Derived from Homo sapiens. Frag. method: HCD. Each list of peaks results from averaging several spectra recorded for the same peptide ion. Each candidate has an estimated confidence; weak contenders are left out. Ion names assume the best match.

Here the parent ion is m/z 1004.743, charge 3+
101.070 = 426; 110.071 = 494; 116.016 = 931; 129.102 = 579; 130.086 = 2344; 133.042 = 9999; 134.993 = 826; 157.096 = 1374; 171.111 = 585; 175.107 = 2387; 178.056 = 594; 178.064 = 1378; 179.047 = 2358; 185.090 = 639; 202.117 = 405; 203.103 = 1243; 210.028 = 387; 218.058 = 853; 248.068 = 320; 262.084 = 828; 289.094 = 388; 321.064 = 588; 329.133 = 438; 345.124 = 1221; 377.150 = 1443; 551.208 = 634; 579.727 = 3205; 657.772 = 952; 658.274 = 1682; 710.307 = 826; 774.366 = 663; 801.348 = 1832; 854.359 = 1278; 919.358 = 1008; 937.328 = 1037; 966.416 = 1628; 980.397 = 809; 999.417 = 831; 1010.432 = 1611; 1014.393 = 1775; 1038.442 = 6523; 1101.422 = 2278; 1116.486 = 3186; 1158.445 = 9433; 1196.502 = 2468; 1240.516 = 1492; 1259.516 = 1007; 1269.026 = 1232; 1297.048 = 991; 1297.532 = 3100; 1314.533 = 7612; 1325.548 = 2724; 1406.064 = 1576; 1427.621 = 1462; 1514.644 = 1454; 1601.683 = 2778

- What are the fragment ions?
  179.047 → y1 +C[Carbamidomethyl]
710.307 → y5
854.359 → y7 +GS
1014.393 → y8 +C[Carbamidomethyl]
1101.422 → y9 +S
1158.445 → y10 +G
579.727 → y10^2
1314.533 → y12 +GV
657.772 → y12^2
1427.621 → y13 +L
1514.644 → y14 +S
1601.683 → y15 +S
801.348 → y15^2
966.416 → y18^2 +C[Carbamidomethyl]GI
1038.442 → y20^2 +GS
1116.486 → y22^2 +GV
1196.502 → y23^2 +C[Carbamidomethyl]
1297.048 → y26^2 +GGS
1325.548 → y27^2 +G
203.103 → b2 +TT
1259.516 → y25-H2O^2
185.090 → b2-H2O
345.124 → b3-H2O
175.107 → a2
129.102 → int(GV-CO)
157.096 → int(GV)
171.111 → int(GI)
218.058 → int(C[Carbamidomethyl]G)
248.068 → int(SC[Carbamidomethyl])
262.084 → int(TC[Carbamidomethyl])
133.042 → imm(C(cam))

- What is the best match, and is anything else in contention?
    TTC[Carbamidomethyl]GGGSC[Carbamidomethyl]GVGSC[Carbamidomethyl]GISSLGVGSC[Carbamidomethyl]GSSC[Carbamidomethyl]RKC[Carbamidomethyl] - 0.99

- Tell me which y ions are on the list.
  y1, y5, y7, y8, y9, y10, y12, y13, y14, y15, y18, y20, y22, y23, y26 and y27.

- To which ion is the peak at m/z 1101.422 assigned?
  The peak at m/z 1101.422 belongs to y9, i.e. the last 9 residues (SCGSSCRKC), charge 1+.

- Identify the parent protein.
  Keratin, type II cuticular Hb1 (KRT81, Q14533), residues 476 to 505.